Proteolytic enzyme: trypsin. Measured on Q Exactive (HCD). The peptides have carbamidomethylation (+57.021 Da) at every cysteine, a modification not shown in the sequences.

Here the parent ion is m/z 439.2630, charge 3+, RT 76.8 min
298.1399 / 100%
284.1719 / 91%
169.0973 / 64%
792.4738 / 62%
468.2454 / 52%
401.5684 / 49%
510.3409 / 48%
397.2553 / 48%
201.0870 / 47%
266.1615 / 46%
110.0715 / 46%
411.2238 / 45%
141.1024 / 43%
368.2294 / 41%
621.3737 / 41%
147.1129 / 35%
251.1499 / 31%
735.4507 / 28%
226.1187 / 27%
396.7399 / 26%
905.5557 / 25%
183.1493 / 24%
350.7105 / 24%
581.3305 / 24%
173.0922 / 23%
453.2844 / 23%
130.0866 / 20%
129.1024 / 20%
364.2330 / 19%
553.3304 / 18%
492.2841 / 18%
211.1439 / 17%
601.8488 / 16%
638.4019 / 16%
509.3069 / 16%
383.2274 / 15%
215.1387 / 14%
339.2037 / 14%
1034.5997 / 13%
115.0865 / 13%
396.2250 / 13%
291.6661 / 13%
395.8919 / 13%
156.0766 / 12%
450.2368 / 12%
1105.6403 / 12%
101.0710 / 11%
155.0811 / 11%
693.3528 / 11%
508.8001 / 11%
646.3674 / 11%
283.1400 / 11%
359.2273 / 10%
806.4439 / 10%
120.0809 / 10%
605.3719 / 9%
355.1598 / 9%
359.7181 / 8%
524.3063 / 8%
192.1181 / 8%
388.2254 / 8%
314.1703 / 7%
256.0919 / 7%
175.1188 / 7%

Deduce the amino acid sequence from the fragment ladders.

In neutral form, the 3+ precursor at m/z 439.2630 has a mass of 1314.767 Da.

y series, read from the C-terminus, starting from water plus a proton (19.018):
y1 147.1129: +128.0951 = K
y2 284.1719: +137.0590 = H
y3 397.2553: +113.0834 = L/I
y4 510.3409: +113.0856 = L/I
y5 638.4019: +128.0610 = Q
y6 735.4507: +97.0488 = P
y7 792.4738: +57.0231 = G
y8 905.5557: +113.0819 = L/I
y9 1034.5997: +129.0440 = E
y10 1105.6403: +71.0406 = A
Spacing between the final y ion and MH+: 210.13 = a gap that may be L/I + P (this step gives no order)

b series (read from the N-terminus; start 1.007, a proton):
b2 211.1439: +210.1366 = a gap that may be L/I + P (this step gives no order)
b4 411.2238: +200.0799 = a gap that may be A + E (this step gives no order)
b5 524.3063: +113.0825 = L/I
b6 581.3305: +57.0242 = G
b8 806.4439: +225.1134 = a gap that may be P + Q (this step gives no order)

That gives {210.1366}AELGPQLLHK; these steps do not settle the rest. Read L as L or I.

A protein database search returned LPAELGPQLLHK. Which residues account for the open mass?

The gap of 210.1366 is LP, calculated 210.137.
The whole peptide comes to 1314.766 Da, against 1314.767 measured.

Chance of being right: 99%
Annotation: y1+ +K 147.1129, y2+ +H 284.1719, y3+ +L 397.2553, y4+ +L 510.3409, y5+ +Q 638.4019, y6+ +P 735.4507, y6++ 368.2294, y7+ +G 792.4738, y7++ 396.7399, y8+ +L 905.5557, y8++ 453.2844, y9+ +E 1034.5997, y10+ +A 1105.6403, y11++ +P 601.8488, y11+++ 401.5684, b2+ +LP 211.1439, b4+ +AE 411.2238, b5+ +L 524.3063, b6+ +G 581.3305, b8+ +PQ 806.4439, y1-H2O+ 129.1024, y1-NH3+ 130.0866, y2-H2O+ 266.1615, y5-NH3+ 621.3737, y6-NH3++ 359.7181, y7-NH3++ 388.2254, y9-H2O++ 508.8001, a2+ 183.1493, a4+ 383.2274, a6+ 553.3304, int(PA-CO) 141.1024, int(GP) 155.0811, int(PA) 169.0973, int(AE-CO) 173.0922, int(AE) 201.0870, int(PQ) 226.1187, int(LH) 251.1499, int(GPQ) 283.1400, int(PAE) 298.1399, int(AEL) 314.1703, int(PQL) 339.2037, int(LLH) 364.2330, int(LGPQ) 396.2250, int(PAELG) 468.2454, Q immonium 101.0710, H immonium 110.0715